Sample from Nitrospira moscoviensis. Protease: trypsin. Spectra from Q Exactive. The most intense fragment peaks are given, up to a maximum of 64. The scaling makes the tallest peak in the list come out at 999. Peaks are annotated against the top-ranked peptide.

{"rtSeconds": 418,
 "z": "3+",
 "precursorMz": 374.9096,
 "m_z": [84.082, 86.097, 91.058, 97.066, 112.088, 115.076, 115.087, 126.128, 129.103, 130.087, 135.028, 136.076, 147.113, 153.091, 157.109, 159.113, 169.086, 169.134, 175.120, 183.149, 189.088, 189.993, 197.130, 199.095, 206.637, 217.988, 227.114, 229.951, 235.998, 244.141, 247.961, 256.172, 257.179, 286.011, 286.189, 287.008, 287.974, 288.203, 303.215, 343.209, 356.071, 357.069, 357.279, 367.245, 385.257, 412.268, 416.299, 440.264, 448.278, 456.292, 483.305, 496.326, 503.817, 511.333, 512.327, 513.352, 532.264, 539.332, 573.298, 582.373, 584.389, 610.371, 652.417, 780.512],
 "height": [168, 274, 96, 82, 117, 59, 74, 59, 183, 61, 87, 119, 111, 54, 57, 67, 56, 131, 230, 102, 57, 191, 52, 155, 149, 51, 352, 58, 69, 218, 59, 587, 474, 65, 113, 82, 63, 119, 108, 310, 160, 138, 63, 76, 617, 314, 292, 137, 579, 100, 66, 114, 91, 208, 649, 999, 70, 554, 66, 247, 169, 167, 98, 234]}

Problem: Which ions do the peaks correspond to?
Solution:
* 84.082 = Imm-K-NH3
* 86.097 = Imm-L/I
* 112.088 = Imm-R-NH3
* 129.103 = y1-H2O
* 130.087 = y1-NH3
* 147.113 = y1
* 159.113 = a2
* 169.134 = int PV-CO
* 197.130 = int PV
* 244.141 = int SR
* 257.179 = y4^2+
* 286.189 = y2-NH3
* 303.215 = y2
* 343.209 = b3
* 367.245 = int PIR
* 412.268 = a4
* 416.299 = y3
* 440.264 = b4
* 496.326 = y4-NH3
* 503.817 = y9-NH3^2+
* 511.333 = a5
* 512.327 = y9^2+
* 513.352 = y4
* 539.332 = b5
* 582.373 = a6
* 584.389 = y5
* 610.371 = b6
* 780.512 = y7

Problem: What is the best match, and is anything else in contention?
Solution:
1. VSRPVAPIRK	0.99